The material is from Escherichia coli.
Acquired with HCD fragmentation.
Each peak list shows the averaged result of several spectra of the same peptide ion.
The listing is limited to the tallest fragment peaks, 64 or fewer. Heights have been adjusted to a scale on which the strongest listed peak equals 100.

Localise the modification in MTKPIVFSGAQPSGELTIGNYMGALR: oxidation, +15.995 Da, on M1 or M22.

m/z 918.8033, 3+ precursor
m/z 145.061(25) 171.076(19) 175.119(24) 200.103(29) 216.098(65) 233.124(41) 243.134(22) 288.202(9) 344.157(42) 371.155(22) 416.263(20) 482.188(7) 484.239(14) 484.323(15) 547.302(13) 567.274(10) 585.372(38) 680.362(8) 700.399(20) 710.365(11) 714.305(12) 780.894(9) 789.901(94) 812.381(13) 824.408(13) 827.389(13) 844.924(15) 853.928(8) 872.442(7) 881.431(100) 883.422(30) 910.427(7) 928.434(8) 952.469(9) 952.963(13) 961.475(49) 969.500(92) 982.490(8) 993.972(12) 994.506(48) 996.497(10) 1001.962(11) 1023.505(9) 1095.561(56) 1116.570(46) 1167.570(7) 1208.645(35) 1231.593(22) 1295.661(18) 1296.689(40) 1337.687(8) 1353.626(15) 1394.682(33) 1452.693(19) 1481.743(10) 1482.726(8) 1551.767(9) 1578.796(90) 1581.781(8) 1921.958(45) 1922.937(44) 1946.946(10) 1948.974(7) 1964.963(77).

Take y15²⁺ at 789.901, y8 at 881.431 and y15 at 1578.796: this evidence fits M1 and not M22. Modified at M1: M(ox)TKPIVFSGAQPSGELTIGNYMGALR.

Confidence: 99%
Marked peaks: {"int SG": 145.061, "y1": 175.119, "int AQ": 200.103, "int SGA": 216.098, "int EL": 243.134, "y2": 288.202, "int SGAQ": 344.157, "int PSGE": 371.155, "y4": 416.263, "int PSGEL": 484.239, "y5": 547.302, "y6": 710.365, "y15-H2O²⁺": 780.894, "y15²⁺": 789.901, "y7": 824.408, "y16-H2O²⁺": 844.924, "y16²⁺": 853.928, "b17-NH3²⁺": 872.442, "y8": 881.431, "y19-H2O²⁺": 952.469, "y19-NH3²⁺": 952.963, "y19²⁺": 961.475, "y9": 994.506, "y10": 1095.561, "y11": 1208.645, "y25-NH3²⁺": 1295.661, "b13-CH4SO": 1296.689, "y12": 1337.687, "y14": 1481.743, "y14 M+1": 1482.726, "y15": 1578.796, "y19": 1921.958, "y19 M+1": 1922.937}